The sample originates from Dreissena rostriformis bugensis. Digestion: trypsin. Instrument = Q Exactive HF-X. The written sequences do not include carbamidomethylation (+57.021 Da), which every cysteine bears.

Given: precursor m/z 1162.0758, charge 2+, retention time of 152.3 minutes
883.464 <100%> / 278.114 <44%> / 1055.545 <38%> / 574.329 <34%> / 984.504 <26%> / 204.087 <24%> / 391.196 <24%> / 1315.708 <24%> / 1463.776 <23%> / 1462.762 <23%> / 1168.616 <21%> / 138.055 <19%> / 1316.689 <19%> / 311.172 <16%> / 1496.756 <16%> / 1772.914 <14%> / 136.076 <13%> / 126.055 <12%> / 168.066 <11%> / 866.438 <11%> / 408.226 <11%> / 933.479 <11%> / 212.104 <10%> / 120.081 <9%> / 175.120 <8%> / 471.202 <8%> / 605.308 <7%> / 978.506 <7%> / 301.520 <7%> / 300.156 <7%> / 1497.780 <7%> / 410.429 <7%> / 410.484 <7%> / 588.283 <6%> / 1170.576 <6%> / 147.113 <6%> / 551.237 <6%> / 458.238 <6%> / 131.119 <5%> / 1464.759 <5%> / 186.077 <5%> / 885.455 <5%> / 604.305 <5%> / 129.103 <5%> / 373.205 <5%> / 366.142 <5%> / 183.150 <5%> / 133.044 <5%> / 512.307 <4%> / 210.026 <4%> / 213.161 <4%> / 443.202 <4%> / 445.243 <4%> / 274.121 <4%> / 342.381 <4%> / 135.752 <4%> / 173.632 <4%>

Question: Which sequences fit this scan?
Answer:
1. YNLCPNVFFLATPPDSGALAR: high

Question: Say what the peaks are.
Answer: imm F at 120.08; imm C(cam) at 133.04; imm Y at 136.08; y1 at 175.12; int(PN) at 212.10; int(LC) at 274.12; b2 at 278.11; int(PNV) at 311.17; b3 at 391.20; int(FFL) at 408.23; int(PNVF) at 458.24; int(CPNV) at 471.20; b4 at 551.24; y6 at 574.33; int(PNVFF) at 605.31; y9-NH3 at 866.44; y9 at 883.46; y10 at 984.50; y11 at 1055.55; y12 at 1168.62; y13 at 1315.71; y14 at 1462.76; y14 M+1 at 1463.78; y17 at 1772.91

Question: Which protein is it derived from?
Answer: Sorbitol dehydrogenase (DPMN_051094, A0A9D4HMZ2, Dreissena polymorpha), residues 74 to 94.

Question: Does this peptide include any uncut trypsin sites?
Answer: The peptide contains none.

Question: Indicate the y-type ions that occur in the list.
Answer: y1, y6, y9, y10, y11, y12, y13, y14 and y17.

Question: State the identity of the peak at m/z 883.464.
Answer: m/z 883.464: y9, the last 9 residues (PPDSGALAR), charge 1+.